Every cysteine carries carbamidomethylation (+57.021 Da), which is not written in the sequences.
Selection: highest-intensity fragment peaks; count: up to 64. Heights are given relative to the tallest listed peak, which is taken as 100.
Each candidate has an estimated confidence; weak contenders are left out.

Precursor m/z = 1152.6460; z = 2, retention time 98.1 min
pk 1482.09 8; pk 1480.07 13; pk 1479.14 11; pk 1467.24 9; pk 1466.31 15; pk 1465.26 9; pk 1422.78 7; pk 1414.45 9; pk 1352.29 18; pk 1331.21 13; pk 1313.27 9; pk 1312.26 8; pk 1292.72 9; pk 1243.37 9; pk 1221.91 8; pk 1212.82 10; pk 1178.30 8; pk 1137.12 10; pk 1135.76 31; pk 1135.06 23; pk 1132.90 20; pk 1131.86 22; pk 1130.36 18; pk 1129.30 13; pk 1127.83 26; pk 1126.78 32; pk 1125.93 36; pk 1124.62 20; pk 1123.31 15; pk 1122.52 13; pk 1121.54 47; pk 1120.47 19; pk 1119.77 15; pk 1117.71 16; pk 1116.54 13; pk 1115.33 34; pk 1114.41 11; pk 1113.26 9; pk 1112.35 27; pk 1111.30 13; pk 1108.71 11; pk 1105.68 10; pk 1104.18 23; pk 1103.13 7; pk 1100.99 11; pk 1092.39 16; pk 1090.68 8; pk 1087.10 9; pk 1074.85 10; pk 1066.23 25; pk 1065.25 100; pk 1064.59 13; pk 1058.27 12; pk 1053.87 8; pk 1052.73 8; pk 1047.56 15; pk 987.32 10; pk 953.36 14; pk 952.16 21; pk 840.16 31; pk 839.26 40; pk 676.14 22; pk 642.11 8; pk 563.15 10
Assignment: LVNDSLQDQLLLLYLSSITR
Confidence: 90%
Modifications: none; Formula: C103H174N26O33; Calculated mass: 2303.2737 Da; Mass error: +1.6 ppm; Bond coverage: 7 of 19; Order not fixed by the main ion series: L1-L6, Q7-L10, S16-R20
Interpreted peaks: 1065.25 -> y9+, 839.26 -> y7+, 1066.23 -> y9+ 13C, 676.14 -> y6+, 952.16 -> y8+, 953.36 -> y8+ 13C, 563.15 -> y5+, 1178.30 -> y10+, 642.11 -> b6+

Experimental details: enzyme=trypsin. The peptide ions were fragmented by CID. MS2 resolution: low (0.5 m/z tolerance).